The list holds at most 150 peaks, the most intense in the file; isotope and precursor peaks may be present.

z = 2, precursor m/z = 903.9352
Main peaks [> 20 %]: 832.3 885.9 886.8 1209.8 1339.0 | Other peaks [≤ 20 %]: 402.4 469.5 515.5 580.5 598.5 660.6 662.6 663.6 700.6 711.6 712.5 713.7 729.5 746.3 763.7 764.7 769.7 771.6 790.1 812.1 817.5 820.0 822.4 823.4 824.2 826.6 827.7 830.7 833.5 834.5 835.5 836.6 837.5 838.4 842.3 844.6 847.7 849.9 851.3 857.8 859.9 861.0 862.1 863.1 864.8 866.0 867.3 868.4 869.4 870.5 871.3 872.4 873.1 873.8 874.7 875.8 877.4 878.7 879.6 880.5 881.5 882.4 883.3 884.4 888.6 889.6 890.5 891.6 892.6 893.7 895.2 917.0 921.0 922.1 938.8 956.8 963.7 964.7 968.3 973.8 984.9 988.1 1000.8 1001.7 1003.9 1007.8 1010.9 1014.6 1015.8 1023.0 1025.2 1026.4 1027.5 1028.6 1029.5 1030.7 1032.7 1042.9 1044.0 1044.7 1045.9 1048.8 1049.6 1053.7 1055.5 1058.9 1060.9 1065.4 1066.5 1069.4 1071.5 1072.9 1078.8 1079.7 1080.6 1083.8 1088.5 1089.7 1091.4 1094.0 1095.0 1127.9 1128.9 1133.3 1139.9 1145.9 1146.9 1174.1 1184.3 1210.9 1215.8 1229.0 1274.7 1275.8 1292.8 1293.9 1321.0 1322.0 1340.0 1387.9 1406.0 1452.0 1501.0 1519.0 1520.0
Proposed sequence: GSPNIEMDAETFLINR
Certainty: 99%
Formula: C77H123N21O27S; Monoisotopic mass: 1805.8618 Da; Error: -3.3 ppm; Cleavages seen: 12 of 15; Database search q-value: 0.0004; Observed mass: 1805.856 Da
Interpreted peaks: 402.4: y(3)+, 469.5: b(5)+, 515.5: y(4)+, 580.5: b(6)-H2O+, 598.5: b(6)+, 662.6: y(5)+, 663.6: y(5)+ 13C, 711.6: b(7)-H2O+, 729.5: b(7)+, 763.7: y(6)+, 764.7: y(6)+ 13C, 826.6: b(8)-H2O+, 827.7: b(8)-H2O+ 13C, 832.3: y(14)++, 844.6: b(8)+, 892.6: y(7)+, 893.7: y(7)+ 13C, 963.7: y(8)+, 964.7: y(8)+ 13C, 1044.7: b(10)+, 1045.9: b(10)+ 13C, 1078.8: y(9)+, 1079.7: y(9)+ 13C, 1145.9: b(11)+, 1146.9: b(11)+ 13C, 1209.8: y(10)+, 1210.9: y(10)+ 13C, 1274.7: b(12)-H2O+, 1292.8: b(12)+, 1293.9: b(12)+ 13C, 1339.0: y(11)+, 1340.0: y(11)+ 13C, 1387.9: b(13)-H2O+, 1406.0: b(13)+, 1452.0: y(12)+, 1519.0: b(14)+, 1520.0: b(14)+ 13C

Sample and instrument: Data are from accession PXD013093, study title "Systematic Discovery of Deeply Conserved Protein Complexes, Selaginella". Sample species: Selaginella moellendorffii. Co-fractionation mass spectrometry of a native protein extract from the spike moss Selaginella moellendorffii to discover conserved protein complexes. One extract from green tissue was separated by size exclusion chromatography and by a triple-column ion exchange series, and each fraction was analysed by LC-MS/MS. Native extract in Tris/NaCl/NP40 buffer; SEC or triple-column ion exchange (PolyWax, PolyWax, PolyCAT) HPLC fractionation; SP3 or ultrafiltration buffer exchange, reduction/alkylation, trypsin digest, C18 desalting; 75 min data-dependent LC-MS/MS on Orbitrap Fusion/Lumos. Sample details: run type: fraction series; material: green tissue; extract: native protein extract, size exclusion chromatography; fraction: SEC fraction 23. Proteins were cut into peptides with trypsin. Run on Orbitrap Fusion Lumos. Expect fragment mass errors of up to 0.5 m/z.